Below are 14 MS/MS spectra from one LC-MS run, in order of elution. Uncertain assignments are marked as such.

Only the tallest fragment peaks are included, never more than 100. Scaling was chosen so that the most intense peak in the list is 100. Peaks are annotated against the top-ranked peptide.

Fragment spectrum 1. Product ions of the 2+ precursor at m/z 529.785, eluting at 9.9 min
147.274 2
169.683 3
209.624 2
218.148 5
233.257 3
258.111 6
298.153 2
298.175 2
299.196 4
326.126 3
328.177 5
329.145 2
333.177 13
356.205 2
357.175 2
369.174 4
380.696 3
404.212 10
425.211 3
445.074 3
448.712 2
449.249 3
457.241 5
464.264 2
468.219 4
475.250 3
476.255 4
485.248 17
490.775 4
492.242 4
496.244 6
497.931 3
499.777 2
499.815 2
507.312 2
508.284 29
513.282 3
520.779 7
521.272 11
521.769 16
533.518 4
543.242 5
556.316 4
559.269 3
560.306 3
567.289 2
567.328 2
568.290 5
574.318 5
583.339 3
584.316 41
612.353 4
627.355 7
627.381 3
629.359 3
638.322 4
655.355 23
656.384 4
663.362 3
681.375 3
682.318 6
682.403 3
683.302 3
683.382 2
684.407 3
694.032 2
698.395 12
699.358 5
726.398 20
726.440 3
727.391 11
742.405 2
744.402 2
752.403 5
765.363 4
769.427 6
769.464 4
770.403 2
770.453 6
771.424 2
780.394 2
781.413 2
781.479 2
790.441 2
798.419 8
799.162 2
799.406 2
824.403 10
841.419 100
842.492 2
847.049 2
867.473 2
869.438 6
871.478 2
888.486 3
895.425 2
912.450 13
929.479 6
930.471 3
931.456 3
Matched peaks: y2 = 218.15 | y3 = 333.18 | y4 = 404.21 | y5 = 475.25 | y6 = 574.32 | y8++ = 380.70 | b3 = 356.21 | b4 = 485.25 | b5 = 584.32 | b6 = 655.36 | b6++ = 328.18 | b7 = 726.40 | b8 = 841.42 | b9 = 912.45 | y5-H2O = 457.24 | y6-H2O = 556.32 | b4-NH3 = 468.22 | b5-NH3 = 567.29 | b6-NH3 = 638.32 | b8-NH3 = 824.40 | b9-NH3 = 895.43 | a6 = 627.36 | a7 = 698.40 | p-H2O++ = 520.78 | p-NH3++ = 521.27 | int. AAD = 258.11 | int. AADA = 329.15 | int. GEVA = 357.18
Top hit: [Carbamyl]-VRGEVAADAK 90%
Mods: carbamylation on the N-terminus | Calculated monoisotopic mass: 1057.5516 Da | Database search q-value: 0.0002

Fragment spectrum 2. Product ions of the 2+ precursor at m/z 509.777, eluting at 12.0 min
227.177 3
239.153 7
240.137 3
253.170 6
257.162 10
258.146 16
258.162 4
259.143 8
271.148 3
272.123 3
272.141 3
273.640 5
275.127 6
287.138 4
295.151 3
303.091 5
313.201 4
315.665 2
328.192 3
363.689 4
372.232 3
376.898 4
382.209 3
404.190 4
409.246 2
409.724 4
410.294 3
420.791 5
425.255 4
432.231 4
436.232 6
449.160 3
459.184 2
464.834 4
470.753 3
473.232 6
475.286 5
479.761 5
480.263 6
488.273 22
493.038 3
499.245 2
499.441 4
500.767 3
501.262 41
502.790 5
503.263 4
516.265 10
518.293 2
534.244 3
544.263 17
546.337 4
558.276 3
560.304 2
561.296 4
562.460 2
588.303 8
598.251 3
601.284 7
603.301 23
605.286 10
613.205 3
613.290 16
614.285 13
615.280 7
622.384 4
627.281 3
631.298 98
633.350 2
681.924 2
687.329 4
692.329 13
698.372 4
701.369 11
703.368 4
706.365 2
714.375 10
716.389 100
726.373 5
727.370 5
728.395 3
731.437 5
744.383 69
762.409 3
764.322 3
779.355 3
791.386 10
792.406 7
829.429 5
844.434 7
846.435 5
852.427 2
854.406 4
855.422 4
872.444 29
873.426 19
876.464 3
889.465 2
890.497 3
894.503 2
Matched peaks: y4 = 475.29 | y6 = 706.37 | b2 = 313.20 | b3 = 473.23 | b4 = 544.26 | b5 = 631.30 | b6 = 744.38 | b7 = 872.44 | y2-H2O = 257.16 | y2-NH3 = 258.15 | y7-H2O = 844.43 | b5-H2O = 613.29 | b6-H2O = 726.37 | b6-H2O++ = 363.69 | b7-NH3 = 855.42 | a5 = 603.30 | a6 = 716.39 | p-H2O++ = 500.77 | p-NH3++ = 501.26
Top hit: [Carbamyl]-LRC[Carbamidomethyl]ASIQK 85%
Mods: carbamylation on the N-terminus and carbamidomethylation on C3 | Calculated monoisotopic mass: 1017.5389 Da | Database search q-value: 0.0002

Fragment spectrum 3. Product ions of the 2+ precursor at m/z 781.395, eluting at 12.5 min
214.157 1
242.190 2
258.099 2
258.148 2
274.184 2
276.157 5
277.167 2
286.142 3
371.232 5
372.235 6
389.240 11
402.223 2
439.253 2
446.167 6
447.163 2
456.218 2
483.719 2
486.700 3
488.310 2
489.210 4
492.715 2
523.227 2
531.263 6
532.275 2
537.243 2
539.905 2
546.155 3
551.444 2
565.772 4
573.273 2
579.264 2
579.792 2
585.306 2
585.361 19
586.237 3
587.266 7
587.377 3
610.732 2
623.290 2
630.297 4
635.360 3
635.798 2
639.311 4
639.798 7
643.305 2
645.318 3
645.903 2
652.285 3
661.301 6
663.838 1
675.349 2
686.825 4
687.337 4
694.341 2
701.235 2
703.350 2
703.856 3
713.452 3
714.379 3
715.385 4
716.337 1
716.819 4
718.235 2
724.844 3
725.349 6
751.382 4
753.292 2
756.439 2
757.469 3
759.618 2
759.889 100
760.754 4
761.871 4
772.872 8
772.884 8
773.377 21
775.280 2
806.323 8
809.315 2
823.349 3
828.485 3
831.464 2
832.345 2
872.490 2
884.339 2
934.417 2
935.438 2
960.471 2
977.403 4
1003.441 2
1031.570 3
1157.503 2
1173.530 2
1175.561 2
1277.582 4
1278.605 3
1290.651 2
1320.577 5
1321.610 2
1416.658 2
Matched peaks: y2 = 276.16 | y3 = 389.24 | y4 = 488.31 | y5 = 585.36 | y10 = 1320.58 | y11++ = 724.84 | b2 = 242.19 | b3 = 371.23 | b4 = 531.26 | b6 = 806.32 | b7 = 977.40 | b7++ = 489.21 | b9 = 1173.53 | b9++ = 587.27 | y2-H2O = 258.15 | y10-NH3++ = 652.29 | y11-NH3++ = 716.34 | p-NH3++ = 772.87 | int. PVLE = 439.25 | int. C[Carbamidomethyl]DK[Carbamyl] = 447.16
Top hit: LKEC[Carbamidomethyl]C[Carbamidomethyl]DK[Carbamyl]PVLEK 90%
Mods: carbamidomethylation on C4, carbamidomethylation on C5 and carbamylation on K7 | Calculated monoisotopic mass: 1560.7640 Da | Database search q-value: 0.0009

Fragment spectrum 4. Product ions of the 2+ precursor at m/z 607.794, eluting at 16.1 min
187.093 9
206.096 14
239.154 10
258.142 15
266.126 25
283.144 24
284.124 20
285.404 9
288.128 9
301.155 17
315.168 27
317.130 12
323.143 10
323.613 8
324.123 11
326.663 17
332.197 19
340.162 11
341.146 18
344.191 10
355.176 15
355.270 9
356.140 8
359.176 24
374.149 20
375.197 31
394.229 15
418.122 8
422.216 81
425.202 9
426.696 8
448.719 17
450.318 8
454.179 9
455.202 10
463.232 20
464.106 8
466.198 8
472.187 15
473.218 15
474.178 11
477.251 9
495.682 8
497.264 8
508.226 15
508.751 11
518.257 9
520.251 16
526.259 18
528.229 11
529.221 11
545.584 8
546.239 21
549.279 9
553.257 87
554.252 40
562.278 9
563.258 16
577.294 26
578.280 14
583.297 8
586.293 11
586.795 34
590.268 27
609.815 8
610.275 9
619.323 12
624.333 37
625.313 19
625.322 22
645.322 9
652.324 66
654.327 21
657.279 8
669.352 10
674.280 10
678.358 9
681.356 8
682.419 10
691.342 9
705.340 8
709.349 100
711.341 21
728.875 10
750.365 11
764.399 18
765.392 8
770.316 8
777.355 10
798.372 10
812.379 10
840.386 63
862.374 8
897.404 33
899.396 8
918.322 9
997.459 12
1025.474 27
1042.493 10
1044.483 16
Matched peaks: no assignments
Top hit: unknown

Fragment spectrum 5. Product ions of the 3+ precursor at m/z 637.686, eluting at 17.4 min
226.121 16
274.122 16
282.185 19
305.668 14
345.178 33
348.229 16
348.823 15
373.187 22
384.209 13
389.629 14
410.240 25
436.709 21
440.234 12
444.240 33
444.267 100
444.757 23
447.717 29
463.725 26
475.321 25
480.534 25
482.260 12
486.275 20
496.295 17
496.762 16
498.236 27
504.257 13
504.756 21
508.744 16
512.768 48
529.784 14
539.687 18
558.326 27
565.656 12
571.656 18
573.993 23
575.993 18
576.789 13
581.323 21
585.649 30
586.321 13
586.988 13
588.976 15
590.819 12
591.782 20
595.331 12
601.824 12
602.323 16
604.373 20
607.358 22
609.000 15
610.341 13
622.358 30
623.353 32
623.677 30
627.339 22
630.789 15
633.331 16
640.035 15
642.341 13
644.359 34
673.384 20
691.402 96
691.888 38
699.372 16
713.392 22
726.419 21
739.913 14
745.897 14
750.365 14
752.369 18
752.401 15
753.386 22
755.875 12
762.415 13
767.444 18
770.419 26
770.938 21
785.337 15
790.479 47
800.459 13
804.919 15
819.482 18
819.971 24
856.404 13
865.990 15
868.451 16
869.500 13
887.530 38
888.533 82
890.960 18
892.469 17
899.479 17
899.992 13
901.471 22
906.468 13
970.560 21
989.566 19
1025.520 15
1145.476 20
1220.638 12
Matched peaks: y4 = 475.32 | y5 = 604.37 | y6 = 691.40 | y7 = 790.48 | y8 = 887.53 | y8++ = 444.27 | y12++ = 713.39 | y15++ = 899.48 | b2 = 274.12 | b3 = 373.19 | b4 = 486.28 | b6 = 752.37 | b8++ = 512.77 | b10 = 1220.64 | y6-H2O = 673.38 | y8-H2O = 869.50 | y9-H2O = 970.56 | y15-NH3++ = 890.96 | b7-NH3 = 906.47 | b8-NH3++ = 504.26 | b10-H2O++ = 601.82 | b10-NH3++ = 602.32 | int. SEK = 345.18
Top hit: LC[Carbamidomethyl]VLHEK[Carbamyl]TPVSEKVTK 80%

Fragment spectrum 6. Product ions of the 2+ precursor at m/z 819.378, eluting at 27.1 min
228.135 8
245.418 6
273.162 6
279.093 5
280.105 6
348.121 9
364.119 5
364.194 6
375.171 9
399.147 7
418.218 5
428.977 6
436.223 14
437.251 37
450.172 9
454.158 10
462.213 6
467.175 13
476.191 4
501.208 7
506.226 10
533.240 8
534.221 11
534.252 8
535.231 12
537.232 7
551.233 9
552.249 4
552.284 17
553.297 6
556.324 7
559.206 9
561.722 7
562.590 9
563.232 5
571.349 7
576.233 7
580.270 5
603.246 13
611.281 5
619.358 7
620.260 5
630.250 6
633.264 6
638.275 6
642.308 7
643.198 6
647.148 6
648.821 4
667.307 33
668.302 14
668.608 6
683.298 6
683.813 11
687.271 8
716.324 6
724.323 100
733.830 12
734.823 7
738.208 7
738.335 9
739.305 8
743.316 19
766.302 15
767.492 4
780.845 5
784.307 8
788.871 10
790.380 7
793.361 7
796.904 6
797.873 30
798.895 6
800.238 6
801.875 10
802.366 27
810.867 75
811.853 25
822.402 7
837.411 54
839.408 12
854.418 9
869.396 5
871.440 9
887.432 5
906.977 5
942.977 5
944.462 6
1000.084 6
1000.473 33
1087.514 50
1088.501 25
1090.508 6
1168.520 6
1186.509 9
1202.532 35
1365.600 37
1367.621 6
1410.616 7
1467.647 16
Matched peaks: y3 = 437.25 | y4 = 552.28 | y5 = 667.31 | y6 = 724.32 | y7 = 837.41 | y8 = 1000.47 | y9 = 1087.51 | y10 = 1202.53 | y11 = 1365.60 | y11++ = 683.30 | y12++ = 733.83 | b3 = 436.22 | b5 = 638.28 | b4-H2O = 533.24 | b4-NH3 = 534.22 | b5-H2O = 620.26 | b6-NH3 = 784.31 | b9-NH3++ = 535.23 | p-NH3++ = 810.87 | int. TYDS = 467.18
Top hit: [Carbamyl]-KTYDSYLGDDYVR 60%; alternatively K[Carbamyl]TYDSYLGDDYVR 30%
The peaks do not settle the modification site.

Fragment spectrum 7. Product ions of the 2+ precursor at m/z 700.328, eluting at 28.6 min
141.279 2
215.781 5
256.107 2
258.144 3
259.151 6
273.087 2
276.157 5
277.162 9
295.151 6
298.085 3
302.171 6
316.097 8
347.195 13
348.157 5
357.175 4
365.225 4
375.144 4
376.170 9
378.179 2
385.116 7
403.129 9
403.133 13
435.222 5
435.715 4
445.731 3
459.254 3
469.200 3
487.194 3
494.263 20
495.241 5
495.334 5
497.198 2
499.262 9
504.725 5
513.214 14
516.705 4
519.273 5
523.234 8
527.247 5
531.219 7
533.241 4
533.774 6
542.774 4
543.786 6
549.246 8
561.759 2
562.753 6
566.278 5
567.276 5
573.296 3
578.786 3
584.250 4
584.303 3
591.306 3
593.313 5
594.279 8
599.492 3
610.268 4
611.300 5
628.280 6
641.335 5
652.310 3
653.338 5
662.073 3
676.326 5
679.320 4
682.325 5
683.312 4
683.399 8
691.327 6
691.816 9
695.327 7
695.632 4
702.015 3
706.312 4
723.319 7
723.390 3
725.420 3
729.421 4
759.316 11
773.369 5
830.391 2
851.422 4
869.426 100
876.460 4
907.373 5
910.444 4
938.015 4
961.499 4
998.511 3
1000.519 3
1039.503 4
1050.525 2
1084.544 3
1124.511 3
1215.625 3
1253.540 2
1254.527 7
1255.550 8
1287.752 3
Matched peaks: y2 = 276.16 | y3 = 347.20 | y4 = 494.26 | y5 = 641.34 | y7 = 869.43 | y7++ = 435.22 | y8++ = 499.26 | y9 = 1084.54 | y9++ = 542.77 | y10++ = 593.31 | b3 = 316.10 | b4 = 403.13 | b5 = 531.22 | b6 = 628.28 | b7 = 759.32 | b10 = 1124.51 | b10++ = 562.75 | b11 = 1253.54 | y2-H2O = 258.14 | y6-NH3++ = 378.18 | y7-H2O = 851.42 | y9-H2O++ = 533.77 | y10-H2O++ = 584.30 | b3-H2O = 298.09 | b4-H2O = 385.12 | b5-H2O = 513.21 | b6-H2O = 610.27 | p-H2O++ = 691.33 | p-NH3++ = 691.82 | int. FAE = 348.16 | int. PMF = 376.17 | int. PMFFA = 594.28 | int. PMFFAE = 723.32
Top hit: C[Pyro-carbamidomethyl]ATSKPMFFAEK 70%

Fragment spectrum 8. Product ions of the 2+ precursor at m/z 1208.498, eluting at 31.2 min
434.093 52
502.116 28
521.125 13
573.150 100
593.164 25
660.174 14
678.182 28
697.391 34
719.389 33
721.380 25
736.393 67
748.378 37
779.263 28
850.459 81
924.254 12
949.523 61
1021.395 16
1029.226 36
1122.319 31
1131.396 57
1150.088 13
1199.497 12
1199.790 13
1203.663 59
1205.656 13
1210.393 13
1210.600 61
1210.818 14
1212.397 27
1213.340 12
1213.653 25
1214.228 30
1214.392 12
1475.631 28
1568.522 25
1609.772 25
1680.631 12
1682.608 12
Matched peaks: y6 = 736.39 | y10 = 1203.66 | y13 = 1609.77 | b6 = 678.18 | b10 = 1213.34 | b14 = 1680.63 | b4-H2O = 502.12 | b5-H2O = 573.15 | b6-H2O = 660.17 | p-H2O++ = 1199.50
Top hit: C[Pyro-carbamidomethyl]C[Carbamidomethyl]ESASEDC[Carbamidomethyl]MPKELPEYTVK 40%

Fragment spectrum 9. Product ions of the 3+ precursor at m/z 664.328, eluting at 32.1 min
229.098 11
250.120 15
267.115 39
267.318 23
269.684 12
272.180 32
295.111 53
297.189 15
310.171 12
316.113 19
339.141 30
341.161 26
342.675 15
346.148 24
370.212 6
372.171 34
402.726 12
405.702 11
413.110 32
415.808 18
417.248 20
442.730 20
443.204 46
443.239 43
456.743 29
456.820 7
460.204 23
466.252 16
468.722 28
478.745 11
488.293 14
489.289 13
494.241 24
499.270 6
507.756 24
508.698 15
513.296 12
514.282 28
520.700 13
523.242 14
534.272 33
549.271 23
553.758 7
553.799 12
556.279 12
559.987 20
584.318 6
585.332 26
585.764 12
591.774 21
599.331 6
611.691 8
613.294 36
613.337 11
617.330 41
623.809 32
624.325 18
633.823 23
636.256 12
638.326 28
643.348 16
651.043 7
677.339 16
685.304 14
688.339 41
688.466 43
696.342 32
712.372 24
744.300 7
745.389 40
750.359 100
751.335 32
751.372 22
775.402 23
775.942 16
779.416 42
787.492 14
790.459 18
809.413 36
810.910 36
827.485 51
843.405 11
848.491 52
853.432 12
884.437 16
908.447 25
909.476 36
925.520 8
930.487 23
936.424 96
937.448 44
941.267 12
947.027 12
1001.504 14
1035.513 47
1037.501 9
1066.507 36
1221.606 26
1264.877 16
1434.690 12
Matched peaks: no assignments
Top hit: no peptide assigned

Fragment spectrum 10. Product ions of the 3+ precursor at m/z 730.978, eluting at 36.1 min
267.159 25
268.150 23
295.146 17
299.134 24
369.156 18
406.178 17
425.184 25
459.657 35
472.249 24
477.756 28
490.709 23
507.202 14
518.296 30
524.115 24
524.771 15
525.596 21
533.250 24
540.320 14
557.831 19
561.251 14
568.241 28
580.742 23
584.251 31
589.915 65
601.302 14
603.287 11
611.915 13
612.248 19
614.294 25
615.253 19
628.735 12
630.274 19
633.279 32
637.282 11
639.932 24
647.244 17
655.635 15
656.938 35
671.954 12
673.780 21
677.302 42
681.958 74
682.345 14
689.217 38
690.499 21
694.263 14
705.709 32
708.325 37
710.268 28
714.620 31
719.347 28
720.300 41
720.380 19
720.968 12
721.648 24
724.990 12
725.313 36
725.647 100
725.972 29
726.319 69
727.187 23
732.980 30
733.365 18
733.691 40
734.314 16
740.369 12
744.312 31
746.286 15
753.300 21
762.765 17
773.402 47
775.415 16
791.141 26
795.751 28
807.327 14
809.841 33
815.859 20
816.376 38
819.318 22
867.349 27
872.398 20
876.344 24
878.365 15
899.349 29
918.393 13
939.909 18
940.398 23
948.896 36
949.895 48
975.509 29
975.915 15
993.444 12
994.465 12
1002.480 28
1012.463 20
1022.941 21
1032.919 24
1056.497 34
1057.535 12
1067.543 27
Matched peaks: no assignments
Top hit: not identified

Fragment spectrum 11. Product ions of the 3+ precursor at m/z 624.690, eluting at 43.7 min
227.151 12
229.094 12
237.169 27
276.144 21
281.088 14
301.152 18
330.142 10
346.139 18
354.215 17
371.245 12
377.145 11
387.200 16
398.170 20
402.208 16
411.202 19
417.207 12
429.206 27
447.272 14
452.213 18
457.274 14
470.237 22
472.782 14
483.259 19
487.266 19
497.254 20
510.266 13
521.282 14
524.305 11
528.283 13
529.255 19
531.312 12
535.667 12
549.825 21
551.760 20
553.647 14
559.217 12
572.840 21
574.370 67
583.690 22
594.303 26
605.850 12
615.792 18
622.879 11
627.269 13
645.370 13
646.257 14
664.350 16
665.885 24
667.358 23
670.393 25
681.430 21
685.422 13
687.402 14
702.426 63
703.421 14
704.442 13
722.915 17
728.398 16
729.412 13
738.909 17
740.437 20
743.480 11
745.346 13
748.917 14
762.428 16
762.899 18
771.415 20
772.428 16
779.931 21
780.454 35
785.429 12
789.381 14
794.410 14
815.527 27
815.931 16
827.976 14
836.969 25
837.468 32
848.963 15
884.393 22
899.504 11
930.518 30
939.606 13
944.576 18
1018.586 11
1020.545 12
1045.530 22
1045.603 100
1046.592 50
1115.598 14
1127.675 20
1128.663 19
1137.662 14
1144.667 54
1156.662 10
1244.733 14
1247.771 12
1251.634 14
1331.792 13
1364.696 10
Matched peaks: y5 = 574.37 | y6 = 702.43 | y8++ = 472.78 | y9 = 1045.60 | y10 = 1144.67 | y10++ = 572.84 | y12++ = 665.89 | y13++ = 722.92 | y14++ = 779.93 | b7 = 728.40 | y14-NH3++ = 771.42 | y15-NH3++ = 827.98 | int. NSV = 301.15
Top hit: SLLNNSVVTELQSALRK 99%
Mods: none | Calculated monoisotopic mass: 1871.0476 Da | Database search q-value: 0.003

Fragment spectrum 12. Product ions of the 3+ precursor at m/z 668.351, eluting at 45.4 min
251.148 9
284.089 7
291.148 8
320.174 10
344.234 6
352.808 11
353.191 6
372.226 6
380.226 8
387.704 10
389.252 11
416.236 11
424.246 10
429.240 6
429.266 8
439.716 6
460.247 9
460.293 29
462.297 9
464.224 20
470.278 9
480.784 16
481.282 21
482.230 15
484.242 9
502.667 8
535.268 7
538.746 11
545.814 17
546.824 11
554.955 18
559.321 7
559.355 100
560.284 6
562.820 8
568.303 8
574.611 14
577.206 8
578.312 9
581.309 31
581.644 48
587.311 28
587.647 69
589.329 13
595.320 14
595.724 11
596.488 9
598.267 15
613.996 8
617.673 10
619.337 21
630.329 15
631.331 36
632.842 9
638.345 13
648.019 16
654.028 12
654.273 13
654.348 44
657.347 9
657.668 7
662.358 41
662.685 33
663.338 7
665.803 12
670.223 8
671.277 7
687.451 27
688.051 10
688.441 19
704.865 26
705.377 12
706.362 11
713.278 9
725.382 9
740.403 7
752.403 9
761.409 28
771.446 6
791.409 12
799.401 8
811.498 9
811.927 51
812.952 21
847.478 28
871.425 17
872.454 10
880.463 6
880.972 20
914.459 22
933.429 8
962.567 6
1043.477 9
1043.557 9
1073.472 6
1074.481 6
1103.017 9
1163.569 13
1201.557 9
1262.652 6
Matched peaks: y3 = 389.25 | y4 = 460.29 | y5 = 559.36 | y6 = 687.45 | y6++ = 344.23 | y7 = 847.48 | y7++ = 424.25 | y8++ = 480.78 | y11++ = 631.33 | y12++ = 704.87 | y13++ = 761.41 | y14++ = 811.93 | y15++ = 880.46 | y15+++ = 587.31 | b4 = 482.23 | b5 = 595.32 | b7 = 799.40 | b9 = 1043.48 | y3-NH3 = 372.23 | y13-H2O++ = 752.40 | b4-H2O = 464.22 | a3 = 353.19 | p-H2O+++ = 662.36 | p-NH3+++ = 662.69
Top hit: [Carbamyl]-SLHTLFGDELC[Carbamidomethyl]KVATLR 80%

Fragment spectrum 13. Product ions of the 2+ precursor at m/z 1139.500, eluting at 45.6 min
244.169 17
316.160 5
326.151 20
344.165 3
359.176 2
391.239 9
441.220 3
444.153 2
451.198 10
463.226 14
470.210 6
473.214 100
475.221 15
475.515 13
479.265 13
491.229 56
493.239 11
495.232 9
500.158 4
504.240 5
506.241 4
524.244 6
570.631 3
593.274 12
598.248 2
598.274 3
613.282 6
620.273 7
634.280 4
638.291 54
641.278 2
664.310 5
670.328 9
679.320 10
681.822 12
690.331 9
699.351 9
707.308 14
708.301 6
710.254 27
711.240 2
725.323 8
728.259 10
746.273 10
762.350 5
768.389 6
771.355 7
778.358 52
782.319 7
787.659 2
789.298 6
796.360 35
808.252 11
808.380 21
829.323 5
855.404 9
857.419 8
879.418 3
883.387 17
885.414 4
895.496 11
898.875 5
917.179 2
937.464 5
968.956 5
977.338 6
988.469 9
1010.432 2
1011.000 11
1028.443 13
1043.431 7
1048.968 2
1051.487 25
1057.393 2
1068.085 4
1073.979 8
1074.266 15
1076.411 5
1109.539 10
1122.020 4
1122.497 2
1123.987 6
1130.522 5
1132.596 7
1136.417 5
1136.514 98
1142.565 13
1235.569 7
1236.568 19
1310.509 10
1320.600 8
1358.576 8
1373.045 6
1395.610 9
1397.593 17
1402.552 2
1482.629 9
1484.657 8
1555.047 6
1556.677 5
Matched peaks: y2 = 244.17 | y3 = 391.24 | y7 = 808.38 | y8 = 879.42 | y10 = 1136.51 | y11 = 1235.57 | y12 = 1395.61 | y13 = 1482.63 | b5 = 491.23 | b6 = 638.29 | b7 = 725.32 | b8 = 796.36 | b9 = 883.39 | b10 = 1043.43 | y20-NH3++ = 1073.98 | b4-H2O = 326.15 | b5-H2O = 473.21 | b6-H2O = 620.27 | b7-H2O = 707.31 | b8-H2O = 778.36 | a5 = 463.23 | int. PC[Carbamidomethyl]AD = 444.15
Top hit: [Carbamyl]-AAASFFSASC[Carbamidomethyl]VPC[Carbamidomethyl]ADQSSFPK 90%
Mods: carbamylation on the N-terminus, carbamidomethylation on C10 and carbamidomethylation on C13 | Calculated monoisotopic mass: 2276.9831 Da | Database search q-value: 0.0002

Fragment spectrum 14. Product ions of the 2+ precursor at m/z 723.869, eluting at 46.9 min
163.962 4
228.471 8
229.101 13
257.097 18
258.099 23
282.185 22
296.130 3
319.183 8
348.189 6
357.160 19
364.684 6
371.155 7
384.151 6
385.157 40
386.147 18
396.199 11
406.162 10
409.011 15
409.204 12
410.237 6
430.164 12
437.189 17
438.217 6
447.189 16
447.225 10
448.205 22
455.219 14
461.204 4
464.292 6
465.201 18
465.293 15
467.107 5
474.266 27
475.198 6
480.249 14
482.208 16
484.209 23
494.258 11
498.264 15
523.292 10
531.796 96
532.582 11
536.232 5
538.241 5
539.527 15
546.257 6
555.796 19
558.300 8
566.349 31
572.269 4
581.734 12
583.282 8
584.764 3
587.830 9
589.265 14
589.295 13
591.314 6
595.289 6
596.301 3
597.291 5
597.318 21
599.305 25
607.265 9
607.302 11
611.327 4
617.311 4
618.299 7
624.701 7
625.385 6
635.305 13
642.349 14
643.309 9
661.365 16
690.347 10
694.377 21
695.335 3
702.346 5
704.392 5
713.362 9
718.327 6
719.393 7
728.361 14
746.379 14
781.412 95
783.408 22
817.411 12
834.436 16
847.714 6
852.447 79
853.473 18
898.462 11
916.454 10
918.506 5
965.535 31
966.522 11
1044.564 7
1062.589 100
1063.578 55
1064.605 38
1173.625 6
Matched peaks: y4 = 464.29 | y6 = 694.38 | y7 = 781.41 | y8 = 852.45 | y9 = 965.54 | y10 = 1062.59 | y10++ = 531.80 | y11 = 1173.63 | b3 = 385.16 | b4 = 482.21 | b5 = 595.29 | y8-H2O = 834.44 | y9-H2O++ = 474.27 | y10-H2O = 1044.56 | y10-NH3++ = 523.29 | a3 = 357.16 | int. PLA = 282.19 | int. SETF = 465.20 | int. PLASET = 599.31
Top hit: C[Carbamidomethyl]LQ[Ammonia-loss]PLASETFVAK 50%

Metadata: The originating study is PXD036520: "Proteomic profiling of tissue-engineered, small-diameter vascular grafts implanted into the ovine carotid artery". The biological material was derived from Ovis aries. enzyme=trypsin. The instrument used was timsTOF Pro.